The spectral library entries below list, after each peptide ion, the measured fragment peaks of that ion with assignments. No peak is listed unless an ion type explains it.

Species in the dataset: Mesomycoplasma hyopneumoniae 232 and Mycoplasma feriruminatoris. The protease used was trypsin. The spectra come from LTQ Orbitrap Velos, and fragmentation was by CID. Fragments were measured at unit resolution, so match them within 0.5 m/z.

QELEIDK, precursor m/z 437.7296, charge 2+
129.07[5] "y1-18" | 130.11[7] "y1-17" | 147.12[15] "y1" | 230.05[2] "a2" | 240.04[14] "b2-18" |
258.05[6] "b2" | 262.09[45] "y2" | 309.21[10] "y5^2" | 353.24[10] "b3-18" | 354.17[23] "b3-17" |
355.29[5] "b3-17 13C" | 357.26[4] "y3-18" | 375.19[100] "y3" | 376.16[11] "y3 13C" | 482.20[46] "b4-18" |
486.27[9] "y4-18" | 487.43[3] "y4-18 13C" | 504.26[57] "y4" | 505.29[6] "y4 13C" | 595.34[20] "b5-18" |
596.28[23] "b5-17" | 599.39[2] "y5-18" | 617.36[46] "y5" | 618.41[10] "y5 13C" | 710.33[66] "b6-18" |
728.33[11] "b6"
Chance of being right: 0.98

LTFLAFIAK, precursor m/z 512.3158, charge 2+
187.09[10] "a2" | 215.06[16] "b2" | 331.28[3] "y3" | 344.15[13] "b3-18" | 362.20[4] "b3" |
405.30[15] "y7^2" | 455.69[3] "y8^2" | 475.23[6] "b4" | 478.27[15] "y4" | 479.40[2] "y4 13C" |
528.32[3] "b5-18" | 546.31[4] "b5" | 549.33[38] "y5" | 550.30[5] "y5 13C" | 662.47[29] "y6" |
663.43[4] "y6 13C" | 806.52[2] "b7" | 809.51[100] "y7" | 810.50[21] "y7 13C" | 910.55[9] "y8" |
911.59[2] "y8 13C"
Chance of being right: 0.99